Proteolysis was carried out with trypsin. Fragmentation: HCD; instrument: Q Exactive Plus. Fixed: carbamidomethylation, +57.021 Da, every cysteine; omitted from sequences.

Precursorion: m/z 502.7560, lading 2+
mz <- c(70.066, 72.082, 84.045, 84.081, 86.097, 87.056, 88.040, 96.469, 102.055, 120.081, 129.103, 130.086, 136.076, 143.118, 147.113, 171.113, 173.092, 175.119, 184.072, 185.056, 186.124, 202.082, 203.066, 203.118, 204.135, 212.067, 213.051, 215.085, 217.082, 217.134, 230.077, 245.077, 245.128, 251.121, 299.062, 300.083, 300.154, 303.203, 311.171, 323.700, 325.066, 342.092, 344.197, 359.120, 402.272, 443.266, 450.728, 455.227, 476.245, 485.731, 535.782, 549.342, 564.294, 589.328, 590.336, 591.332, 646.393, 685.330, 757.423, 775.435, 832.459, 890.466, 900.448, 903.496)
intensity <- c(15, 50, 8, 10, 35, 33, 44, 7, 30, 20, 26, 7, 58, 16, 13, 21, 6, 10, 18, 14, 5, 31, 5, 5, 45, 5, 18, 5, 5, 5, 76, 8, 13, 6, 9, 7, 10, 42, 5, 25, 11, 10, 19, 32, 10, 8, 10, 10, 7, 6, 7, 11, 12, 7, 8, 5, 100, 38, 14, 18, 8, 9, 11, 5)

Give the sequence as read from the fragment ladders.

In neutral form, the 2+ precursor at m/z 502.7560 has a mass of 1003.497 Da.

y series, C-terminal end first, starting from the mass of water plus a proton (19.018):
y1 147.113: +128.095 = K
y2 204.135: +57.022 = G
y3 303.203: +99.068 = V
y4 402.272: +99.069 = V
y5 549.342: +147.070 = F
y6 646.393: +97.051 = P
y7 775.435: +129.042 = E
y8 890.466: +115.031 = D
Remaining mass between the last y ion and MH+: 114.04 = N

The b-ion series, read from the N-terminus, with a start of 1.007 (one proton):
b2 230.077: +229.070 = perhaps D + N (order unknown)
b3 359.120: +129.043 = E

The spectrum matches NDEPFVVGK, whose calculated mass is 1003.497 Da.

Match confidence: 99%
Explained peaks: y1 (147.113), y2 (204.135), y3 (303.203), y4 (402.272), y5 (549.342), y6 (646.393), y6 2+ (323.700), y7 (775.435), y8 (890.466), b2 (230.077), b3 (359.120), y1-H2O (129.103), y1-NH3 (130.086), y2-H2O (186.124), y7-H2O (757.423), b2-H2O (212.067), b2-NH3 (213.051), b3-NH3 (342.092), a1 (87.056), a2 (202.082), internal-DE-CO (217.082), internal-PF-CO (217.134), internal-DE (245.077), internal-PF (245.128), internal-PFV (344.197), internal-PFVV (443.266), Imm-P (70.066), Imm-V (72.082), Imm-E-H2O (84.045), Imm-K-NH3 (84.081), Imm-D (88.040), Imm-E (102.055), Imm-F (120.081)